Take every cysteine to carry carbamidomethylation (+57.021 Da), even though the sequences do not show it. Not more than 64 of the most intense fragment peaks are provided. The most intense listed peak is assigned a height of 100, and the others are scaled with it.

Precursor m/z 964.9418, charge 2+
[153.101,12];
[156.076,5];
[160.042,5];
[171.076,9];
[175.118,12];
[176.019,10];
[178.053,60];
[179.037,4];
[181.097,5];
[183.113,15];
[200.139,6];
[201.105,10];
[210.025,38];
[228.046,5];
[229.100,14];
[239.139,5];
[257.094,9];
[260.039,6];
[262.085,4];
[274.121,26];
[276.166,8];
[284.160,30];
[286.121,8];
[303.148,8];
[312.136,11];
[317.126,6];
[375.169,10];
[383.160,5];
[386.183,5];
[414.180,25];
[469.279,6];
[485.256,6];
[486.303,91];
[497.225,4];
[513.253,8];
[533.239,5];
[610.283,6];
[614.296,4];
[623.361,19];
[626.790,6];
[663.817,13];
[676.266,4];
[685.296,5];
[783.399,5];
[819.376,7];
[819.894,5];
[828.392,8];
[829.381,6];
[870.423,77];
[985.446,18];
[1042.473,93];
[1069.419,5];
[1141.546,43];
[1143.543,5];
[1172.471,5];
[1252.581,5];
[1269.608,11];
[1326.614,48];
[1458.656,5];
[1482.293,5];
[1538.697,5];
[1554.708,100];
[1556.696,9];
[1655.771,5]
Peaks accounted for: y1 +R (175.118) | y2 +T (276.166) | y4 +PL (486.303) | y5 +H (623.361) | y6 +C (783.399) | y7 +S (870.423) | y8 +D (985.446) | y9 +G (1042.473) | y10 +V (1141.546) | y11 +Q (1269.608) | y12 +G (1326.614) | y12²⁺ (663.817) | y14 +PM (1554.708) | y15 +T (1655.771) | y15²⁺ (828.392) | b2 +IC (274.121) | b3 +T (375.169) | y4-NH3 (469.279) | y11-NH3 (1252.581) | y11-NH3²⁺ (626.790) | y15-H2O²⁺ (819.376) | int. PM-CO (201.105) | int. PM (229.100) | int. CT (262.085) | int. PMG (286.121) | int. MGQ (317.126) | int. PMGQ (414.180)
Best hit: ICTPMGQVGDSCHPLTR
Match probability: 99%
Other candidates: none close
Chemical formula: C78H129N25O26S3 | Theoretical neutral mass: 1927.8703 Da | Precursor error: -0.6 ppm | Matched intensity: 66% | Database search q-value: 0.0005 | Taxon: Mus musculus

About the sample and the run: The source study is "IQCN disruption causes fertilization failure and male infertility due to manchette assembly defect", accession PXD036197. In terms of species, the sample is from Mus musculus. Sample details: strain: C57BL/6J; material: testis; time: 8 weeks of age; extract: calmodulin immunoprecipitation eluate. Peptides were generated by digestion with trypsin. Instrument: Q Exactive HF. Fragment peaks have been charge-reduced to 1+ wherever their charge could be determined.